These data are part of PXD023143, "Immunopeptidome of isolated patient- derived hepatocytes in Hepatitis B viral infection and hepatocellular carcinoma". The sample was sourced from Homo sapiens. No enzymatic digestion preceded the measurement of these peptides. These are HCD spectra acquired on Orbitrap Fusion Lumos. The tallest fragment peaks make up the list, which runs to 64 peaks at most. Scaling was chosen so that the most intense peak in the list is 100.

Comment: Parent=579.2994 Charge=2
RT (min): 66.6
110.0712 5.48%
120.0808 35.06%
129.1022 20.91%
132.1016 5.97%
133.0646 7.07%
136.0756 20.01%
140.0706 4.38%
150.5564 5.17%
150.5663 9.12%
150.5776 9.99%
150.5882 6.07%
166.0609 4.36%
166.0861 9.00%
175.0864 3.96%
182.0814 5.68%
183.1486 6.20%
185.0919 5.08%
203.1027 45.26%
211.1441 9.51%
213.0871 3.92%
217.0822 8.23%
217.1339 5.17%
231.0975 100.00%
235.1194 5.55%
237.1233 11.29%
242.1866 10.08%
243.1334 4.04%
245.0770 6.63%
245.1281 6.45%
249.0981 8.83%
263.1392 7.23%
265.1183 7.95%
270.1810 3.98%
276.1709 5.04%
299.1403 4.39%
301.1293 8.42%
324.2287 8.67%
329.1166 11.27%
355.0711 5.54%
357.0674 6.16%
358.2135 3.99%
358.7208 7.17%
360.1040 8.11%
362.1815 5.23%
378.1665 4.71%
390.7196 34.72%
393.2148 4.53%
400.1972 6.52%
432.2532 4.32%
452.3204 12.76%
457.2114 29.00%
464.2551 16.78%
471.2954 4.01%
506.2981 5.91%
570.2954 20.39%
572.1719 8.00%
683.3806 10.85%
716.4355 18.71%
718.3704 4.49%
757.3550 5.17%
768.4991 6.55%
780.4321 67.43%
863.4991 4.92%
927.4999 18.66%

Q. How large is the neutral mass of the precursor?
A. 1156.584 Da, where the mass equals 2 times (m/z − 1.00728).

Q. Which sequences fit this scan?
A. TEFPIIKM[Oxidation]Y 99%

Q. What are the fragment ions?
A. immonium F (120.0808), immonium Y (136.0756), y1 (182.0814), internal-PI-CO (183.1486), a2 (203.1027), internal-PI (211.1441), b2-H2O (213.0871), internal-FP-CO (217.1339), b2 (231.0975), internal-IK (242.1866), internal-FP (245.1281), y2-CH4SO (265.1183), internal-PII (324.2287), y2 (329.1166), internal-FPI (358.2135), y6-CH4SO(2+) (358.7208), b3 (378.1665), y6(2+) (390.7196), y3-CH4SO (393.2148), y7-CH4SO(2+) (432.2532), internal-PIIK (452.3204), y3 (457.2114), y7(2+) (464.2551), internal-FPII (471.2954), y4-CH4SO (506.2981), y4 (570.2954), y5 (683.3806), y6-CH4SO (716.4355), y6 (780.4321), y7-CH4SO (863.4991), y7 (927.4999)

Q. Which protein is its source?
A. Thioredoxin domain-containing protein 16 (TXNDC16, Q9P2K2), residues 462 to 470.

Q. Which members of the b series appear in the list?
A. b2 and b3.

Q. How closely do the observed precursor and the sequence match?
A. The calculated m/z comes out at 579.2992, for an error of +0.4 ppm.